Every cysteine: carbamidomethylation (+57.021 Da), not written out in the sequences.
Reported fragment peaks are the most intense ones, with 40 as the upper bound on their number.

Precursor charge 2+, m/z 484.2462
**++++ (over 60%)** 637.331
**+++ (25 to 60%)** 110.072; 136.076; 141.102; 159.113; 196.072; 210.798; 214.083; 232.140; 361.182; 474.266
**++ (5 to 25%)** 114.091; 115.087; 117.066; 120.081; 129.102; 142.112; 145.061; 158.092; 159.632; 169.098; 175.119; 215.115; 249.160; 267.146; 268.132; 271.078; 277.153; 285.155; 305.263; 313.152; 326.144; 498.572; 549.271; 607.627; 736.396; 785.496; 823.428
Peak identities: a2 at 117.066; Y immonium at 136.076; b2 at 145.061; y1-NH3 at 158.092; y1 at 175.119; b3-H2O at 214.083; y2-NH3 at 215.115; y2 at 232.140; int. YI-CO at 249.160; int. YI at 277.153; b4-H2O at 313.152; y3 at 361.182; y4 at 474.266; y5 at 637.331; y6 at 736.396; y7 at 823.428
Best hit: GSSVYIEGR
ID confidence: high
PTMs: none
Error: +0.8 ppm
Share of listed intensity explained: 58%
Bonds covered: 7 of 8
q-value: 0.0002
Source protein: Single-stranded DNA-binding protein (ssb, P59927)
Position in protein: 73-81
Species: Cupriavidus necator
Residues the ladder does not order: G1-S2

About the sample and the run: The origin of the sample is Cupriavidus necator H16. The sample: strain: Re2058/pCB113 (derived from H16); material: promoter pull-down eluate from crude protein extract; medium: mineral salts medium with canola oil and urea; treatment: promoter DNA pull-down. The sample was digested using trypsin. Source instrument: Q Exactive HF. The peak lists were processed by MaxQuant, which moves fragments of known charge to their 1+ m/z.